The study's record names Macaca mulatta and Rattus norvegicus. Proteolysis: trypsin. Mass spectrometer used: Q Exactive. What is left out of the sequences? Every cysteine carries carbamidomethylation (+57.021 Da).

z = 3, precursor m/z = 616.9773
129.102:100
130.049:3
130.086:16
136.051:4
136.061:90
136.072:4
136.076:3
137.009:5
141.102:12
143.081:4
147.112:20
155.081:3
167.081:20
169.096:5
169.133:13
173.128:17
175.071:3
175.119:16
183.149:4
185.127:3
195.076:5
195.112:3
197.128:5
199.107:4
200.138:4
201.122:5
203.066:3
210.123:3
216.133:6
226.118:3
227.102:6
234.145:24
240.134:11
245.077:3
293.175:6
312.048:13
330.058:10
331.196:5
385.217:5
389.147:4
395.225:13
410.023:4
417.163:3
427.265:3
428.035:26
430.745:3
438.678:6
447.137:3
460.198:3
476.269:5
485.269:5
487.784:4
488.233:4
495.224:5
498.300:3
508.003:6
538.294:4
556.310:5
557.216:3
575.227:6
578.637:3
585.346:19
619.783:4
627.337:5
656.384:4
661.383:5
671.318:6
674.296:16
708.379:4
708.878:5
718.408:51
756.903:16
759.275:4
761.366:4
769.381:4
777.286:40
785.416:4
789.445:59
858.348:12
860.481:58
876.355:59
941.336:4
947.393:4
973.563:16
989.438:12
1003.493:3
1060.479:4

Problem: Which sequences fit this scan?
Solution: DSKEDSDVLAAGGKIESK
P(correct): 99%

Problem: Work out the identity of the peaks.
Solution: 147.112 (y1+); 234.145 (y2+); 476.269 (y4+); 661.383 (y6+); 331.196 (y6++); 718.408 (y7+); 789.445 (y8+); 395.225 (y8++); 860.481 (y9+); 430.745 (y9++); 973.563 (y10+); 578.637 (y17+++); 203.066 (b2+); 460.198 (b4+); 575.227 (b5+); 777.286 (b7+); 389.147 (b7++); 876.355 (b8+); 438.678 (b8++); 989.438 (b9+); 495.224 (b9++); 1060.479 (b10+); 129.102 (y1-H2O+); 130.086 (y1-NH3+); 216.133 (y2-H2O+); 557.216 (b5-H2O+); 759.275 (b7-H2O+); 858.348 (b8-H2O+); 175.071 (a2+); 143.081 (internal-AA); 185.127 (internal-LA); 245.077 (internal-ED); 417.163 (internal-DSDV); 447.137 (internal-EDSD)